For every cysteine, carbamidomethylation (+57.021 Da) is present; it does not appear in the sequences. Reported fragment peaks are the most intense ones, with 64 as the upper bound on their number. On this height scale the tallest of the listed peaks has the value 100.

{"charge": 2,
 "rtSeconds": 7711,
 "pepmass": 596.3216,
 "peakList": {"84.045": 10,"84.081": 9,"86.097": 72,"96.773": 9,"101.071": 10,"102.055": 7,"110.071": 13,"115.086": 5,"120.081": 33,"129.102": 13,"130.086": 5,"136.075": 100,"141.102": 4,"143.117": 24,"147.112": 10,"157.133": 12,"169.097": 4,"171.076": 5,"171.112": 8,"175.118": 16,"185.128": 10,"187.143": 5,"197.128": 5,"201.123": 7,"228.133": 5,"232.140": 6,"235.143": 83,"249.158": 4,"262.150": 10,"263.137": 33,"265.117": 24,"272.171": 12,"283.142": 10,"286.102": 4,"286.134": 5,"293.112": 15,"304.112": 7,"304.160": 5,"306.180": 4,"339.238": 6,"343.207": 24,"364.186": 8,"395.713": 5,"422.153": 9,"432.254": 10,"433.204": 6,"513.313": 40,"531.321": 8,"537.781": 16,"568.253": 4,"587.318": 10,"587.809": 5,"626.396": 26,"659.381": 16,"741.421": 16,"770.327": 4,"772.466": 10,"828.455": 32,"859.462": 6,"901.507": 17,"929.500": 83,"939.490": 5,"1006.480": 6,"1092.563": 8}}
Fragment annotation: y1 (175.12) | y2 (272.17) | y3 (343.21) | y5 (513.31) | y6 (626.40) | y7 (741.42) | y8 (828.46) | y9 (929.50) | y10 (1092.56) | b2 (263.14) | b3 (364.19) | y10-H2O^2+ (537.78) | b4-H2O (433.20) | a2 (235.14) | p-H2O^2+ (587.32) | p-NH3^2+ (587.81) | int. AP-CO (141.10) | int. LG-CO (143.12) | int. IA-CO (157.13) | int. AP (169.10) | int. LG (171.11) | int. IA (185.13) | int. YT (265.12) | int. TSD-H2O (286.10) | int. TSD (304.11) | Imm-L/I (86.10) | Imm-Y (136.08)
Candidates:
1. VYTSDLGIAPR (prob. 99%)
Modified residues: none; Elemental formula: C53H86N14O17; Calculated mass: 1190.6295 Da; Intensity explained: 69%; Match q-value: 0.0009; Observed mass: 1190.629 Da; Cleavage: one end was not made by the enzyme; Residues whose order the peaks leave open: G7-I8

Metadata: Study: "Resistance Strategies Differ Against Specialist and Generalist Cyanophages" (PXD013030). Recorded for this sample: organism: Synechococcus; treatment: cyanophage infection. The proteins had been digested by trypsin. Mass spectrometer Q Exactive, fragmentation HCD.